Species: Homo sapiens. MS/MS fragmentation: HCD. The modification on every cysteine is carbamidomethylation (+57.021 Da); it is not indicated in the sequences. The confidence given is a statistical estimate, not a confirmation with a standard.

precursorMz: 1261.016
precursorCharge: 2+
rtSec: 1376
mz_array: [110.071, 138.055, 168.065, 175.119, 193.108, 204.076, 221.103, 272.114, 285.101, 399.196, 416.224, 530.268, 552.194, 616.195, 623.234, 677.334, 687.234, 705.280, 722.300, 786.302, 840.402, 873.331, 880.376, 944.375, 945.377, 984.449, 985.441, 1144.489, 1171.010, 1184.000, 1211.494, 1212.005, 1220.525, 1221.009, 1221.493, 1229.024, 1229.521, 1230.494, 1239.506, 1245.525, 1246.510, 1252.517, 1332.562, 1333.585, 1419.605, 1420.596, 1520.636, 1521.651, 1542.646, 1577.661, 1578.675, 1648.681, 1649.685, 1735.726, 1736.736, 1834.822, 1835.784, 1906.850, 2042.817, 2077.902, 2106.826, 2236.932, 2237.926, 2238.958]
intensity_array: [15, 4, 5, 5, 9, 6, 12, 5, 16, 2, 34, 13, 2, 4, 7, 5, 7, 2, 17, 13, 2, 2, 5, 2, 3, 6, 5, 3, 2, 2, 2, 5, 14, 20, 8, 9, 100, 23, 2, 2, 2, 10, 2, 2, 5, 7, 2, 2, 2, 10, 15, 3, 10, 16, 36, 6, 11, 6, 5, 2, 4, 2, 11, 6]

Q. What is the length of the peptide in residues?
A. Peptide length = 24 residues.

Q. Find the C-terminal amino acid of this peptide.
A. Arginine [R].

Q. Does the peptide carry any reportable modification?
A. Yes, it is modified: oxidation on M2.

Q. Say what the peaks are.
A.
* 110.071 = imm(H)
* 175.119 = y1
* 221.103 = b2-CH4SO
* 285.101 = b2
* 399.196 = y4-NH3
* 416.224 = y4
* 530.268 = y5
* 552.194 = b5-CH4SO
* 616.195 = b5
* 623.234 = b6-CH4SO
* 677.334 = y6
* 687.234 = b6
* 722.300 = b7-CH4SO
* 786.302 = b7
* 840.402 = y7
* 873.331 = b8
* 880.376 = b9-CH4SO
* 944.375 = b9
* 984.449 = y9
* 1144.489 = y10
* 1229.024 = parent-CH4SO++
* 1245.525 = y11
* 1332.562 = y12
* 1419.605 = y13
* 1420.596 = y13 iso1
* 1520.636 = y14
* 1521.651 = y14 iso1
* 1577.661 = y15
* 1578.675 = y15 iso1
* 1648.681 = y16
* 1735.726 = y17
* 2236.932 = y22

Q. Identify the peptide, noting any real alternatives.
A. HM[+15.9949]CGNAVSAGTSSTCGSYFNPGSR 99%

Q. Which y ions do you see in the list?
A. y1, y4, y5, y6, y7, y9, y10, y11, y12, y13, y14, y15, y16, y17 and y22.